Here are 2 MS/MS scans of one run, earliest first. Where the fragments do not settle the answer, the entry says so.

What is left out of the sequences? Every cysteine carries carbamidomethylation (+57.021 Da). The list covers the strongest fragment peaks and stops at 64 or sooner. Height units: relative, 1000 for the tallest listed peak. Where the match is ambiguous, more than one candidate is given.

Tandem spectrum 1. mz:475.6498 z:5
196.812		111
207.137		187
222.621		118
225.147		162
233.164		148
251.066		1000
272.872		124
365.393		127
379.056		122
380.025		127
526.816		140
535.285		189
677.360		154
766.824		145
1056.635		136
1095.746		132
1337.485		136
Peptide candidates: not identified

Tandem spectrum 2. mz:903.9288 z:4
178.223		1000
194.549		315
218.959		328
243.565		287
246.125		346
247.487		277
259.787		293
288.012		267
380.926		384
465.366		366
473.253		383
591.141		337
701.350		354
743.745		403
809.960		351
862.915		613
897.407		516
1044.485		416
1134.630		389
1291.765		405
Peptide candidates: no reliable match

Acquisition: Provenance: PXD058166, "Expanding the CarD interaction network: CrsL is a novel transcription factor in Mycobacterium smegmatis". Species sampled: Mycolicibacterium smegmatis. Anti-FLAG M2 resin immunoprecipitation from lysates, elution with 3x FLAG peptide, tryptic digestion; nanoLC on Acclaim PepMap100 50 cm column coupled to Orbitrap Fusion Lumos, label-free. Sample conditions: material: cells; genotype: wild type (untagged); time: exponential phase (6 h); medium: Middlebrook 7H9 with 0.2% glycerol and 0.05% Tween 80; extract: anti-FLAG immunoprecipitation eluate. Digestion was done with trypsin. Tandem mass spectra were obtained on Orbitrap Fusion Lumos by means of HCD fragmentation.